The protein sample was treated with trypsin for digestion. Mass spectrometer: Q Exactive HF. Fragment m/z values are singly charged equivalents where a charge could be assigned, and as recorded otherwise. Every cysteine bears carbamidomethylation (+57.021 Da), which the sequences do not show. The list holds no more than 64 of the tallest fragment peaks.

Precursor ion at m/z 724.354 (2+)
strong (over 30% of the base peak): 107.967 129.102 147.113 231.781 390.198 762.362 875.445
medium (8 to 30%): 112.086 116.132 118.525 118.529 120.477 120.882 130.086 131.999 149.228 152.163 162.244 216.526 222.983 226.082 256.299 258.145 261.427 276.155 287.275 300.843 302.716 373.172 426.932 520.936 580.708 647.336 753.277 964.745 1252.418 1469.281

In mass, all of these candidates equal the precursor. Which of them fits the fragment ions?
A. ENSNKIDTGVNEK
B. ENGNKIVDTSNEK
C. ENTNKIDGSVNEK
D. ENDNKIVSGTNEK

A

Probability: 99%
Fragment annotation: 147.113 is y1, 276.155 is y2, 390.198 is y3, 647.336 is y6, 762.362 is y7, 875.445 is y8, 129.102 is y1-H2O, 130.086 is y1-NH3, 258.145 is y2-H2O, 373.172 is y3-NH3, 226.082 is b2-H2O